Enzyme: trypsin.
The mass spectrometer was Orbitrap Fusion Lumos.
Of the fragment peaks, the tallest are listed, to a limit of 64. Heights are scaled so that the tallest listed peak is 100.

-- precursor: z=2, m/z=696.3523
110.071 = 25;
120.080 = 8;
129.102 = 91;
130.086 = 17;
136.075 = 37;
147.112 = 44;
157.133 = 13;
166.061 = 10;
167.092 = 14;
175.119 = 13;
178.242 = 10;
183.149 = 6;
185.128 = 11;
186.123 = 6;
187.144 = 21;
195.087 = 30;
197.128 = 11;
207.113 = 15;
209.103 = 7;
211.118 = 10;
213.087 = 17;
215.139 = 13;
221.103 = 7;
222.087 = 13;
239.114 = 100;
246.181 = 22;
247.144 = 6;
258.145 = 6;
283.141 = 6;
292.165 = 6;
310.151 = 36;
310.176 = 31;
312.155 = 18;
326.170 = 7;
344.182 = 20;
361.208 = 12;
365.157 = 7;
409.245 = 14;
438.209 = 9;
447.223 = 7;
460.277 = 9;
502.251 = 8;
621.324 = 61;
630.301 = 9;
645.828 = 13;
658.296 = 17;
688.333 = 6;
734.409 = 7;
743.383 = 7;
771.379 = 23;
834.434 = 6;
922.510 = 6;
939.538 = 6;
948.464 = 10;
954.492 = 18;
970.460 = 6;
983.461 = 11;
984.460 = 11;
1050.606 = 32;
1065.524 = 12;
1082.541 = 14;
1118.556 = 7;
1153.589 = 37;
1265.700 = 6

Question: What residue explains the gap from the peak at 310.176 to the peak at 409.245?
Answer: They sit 99.069 apart, and that matches valine (V) (residue mass 99.068).

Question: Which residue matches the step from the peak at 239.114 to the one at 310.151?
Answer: The spacing of 71.037 matches alanine (A), whose residue mass is 71.037.

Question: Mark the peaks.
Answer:
m/z 147.112: y1
m/z 310.176: y2
m/z 409.245: y3
m/z 621.324: y5
m/z 734.409: y6
m/z 954.492: y8
m/z 1153.589: y10
m/z 645.828: y11++
m/z 239.114: b2
m/z 310.151: b3
m/z 438.209: b4
m/z 658.296: b6
m/z 771.379: b7
m/z 983.461: b9
m/z 129.102: y1-H2O
m/z 130.086: y1-NH3
m/z 292.165: y2-H2O
m/z 1065.524: y9-NH3
m/z 221.103: b2-H2O
m/z 211.118: a2
m/z 630.301: a6
m/z 743.383: a7
m/z 209.103: HA internal
m/z 213.087: PD internal
m/z 312.155: PDV internal
m/z 326.170: LPD internal
m/z 110.071: imm H
m/z 136.075: imm Y
m/z 984.460: b9 isotope

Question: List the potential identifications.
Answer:
1) THAQGYLPDVYK (0.99)

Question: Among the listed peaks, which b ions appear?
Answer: b2, b3, b4, b6, b7 and b9.